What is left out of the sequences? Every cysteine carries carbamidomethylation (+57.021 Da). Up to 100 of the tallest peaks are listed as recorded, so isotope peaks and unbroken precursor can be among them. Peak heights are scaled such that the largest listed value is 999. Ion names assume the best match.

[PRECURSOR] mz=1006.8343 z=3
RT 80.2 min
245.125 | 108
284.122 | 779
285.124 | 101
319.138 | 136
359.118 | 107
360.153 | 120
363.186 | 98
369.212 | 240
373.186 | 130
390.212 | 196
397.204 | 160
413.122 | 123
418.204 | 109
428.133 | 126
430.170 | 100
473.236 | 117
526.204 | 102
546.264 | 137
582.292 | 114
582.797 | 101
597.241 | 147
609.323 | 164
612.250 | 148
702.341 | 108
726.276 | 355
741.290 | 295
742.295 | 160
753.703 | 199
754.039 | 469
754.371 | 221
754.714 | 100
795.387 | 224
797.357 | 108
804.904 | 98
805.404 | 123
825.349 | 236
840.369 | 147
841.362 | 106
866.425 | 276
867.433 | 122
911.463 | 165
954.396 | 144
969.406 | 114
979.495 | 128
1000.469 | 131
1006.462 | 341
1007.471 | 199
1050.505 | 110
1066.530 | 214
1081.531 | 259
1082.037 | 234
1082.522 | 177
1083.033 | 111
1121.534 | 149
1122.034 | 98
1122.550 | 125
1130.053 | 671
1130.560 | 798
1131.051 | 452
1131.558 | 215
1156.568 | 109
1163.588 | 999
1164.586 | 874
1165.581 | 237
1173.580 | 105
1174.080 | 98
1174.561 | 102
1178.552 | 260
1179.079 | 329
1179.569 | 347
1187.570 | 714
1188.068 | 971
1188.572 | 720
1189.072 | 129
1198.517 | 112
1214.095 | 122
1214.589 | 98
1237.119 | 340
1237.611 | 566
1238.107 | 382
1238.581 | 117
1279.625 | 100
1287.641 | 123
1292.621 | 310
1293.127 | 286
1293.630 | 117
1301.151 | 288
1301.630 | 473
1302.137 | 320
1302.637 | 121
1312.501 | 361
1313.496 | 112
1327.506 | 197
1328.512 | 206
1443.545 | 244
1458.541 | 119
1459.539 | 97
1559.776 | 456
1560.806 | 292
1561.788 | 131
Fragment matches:
| m/z | ion |
|---|---|
| 1163.588 | b22-NH3++ |
| 1188.068 | y19++ M+1 |
| 1130.560 | y18++ M+1 |
| 1188.572 | y19++ M+2 |
| 1187.570 | y19++ |
| 1130.053 | y18++ |
| 1237.611 | y20++ M+1 |
| 1238.107 | y20++ M+2 |
| 1237.119 | y20++ |
| 1179.079 | y19-NH3++ |
| 1292.621 | y21-NH3++ |
| 1301.151 | y21++ |
| 1293.127 | y21-NH3++ M+1 |
| 866.425 | b17++ |
| 1178.552 | y19-H2O++ |
| 1081.531 | y17++ |
| 1082.037 | y17++ M+1 |
| 390.212 | a5 |
| 911.463 | y14++ |
| 1121.534 | y18-NH3++ |
| 840.369 | b9-NH3 |
| 546.264 | b6 |
| 319.138 | b4 |
| 1189.072 | y19++ M+3 |
| 1287.641 | y9 |
| 805.404 | y12++ M+1 |
| 1293.630 | y21-NH3++ M+2 |
| 1050.505 | b11-H2O |
| 1156.568 | y8-NH3 |
| 418.204 | b5 |
| 1173.580 | y8 |
| 804.904 | y12++ |
| 1122.034 | y18-NH3++ M+1 |
Shortlist:
1) GFGGVQVS(fo)PPNENVAIHNPFRPWWER - 0.40
Observed mass: 3017.481 Da

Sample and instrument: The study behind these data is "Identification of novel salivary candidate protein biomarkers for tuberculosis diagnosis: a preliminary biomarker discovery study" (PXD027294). The biological material was derived from Homo sapiens. Sample details: material: saliva. Digest: trypsin. Measured on Q Exactive (HCD).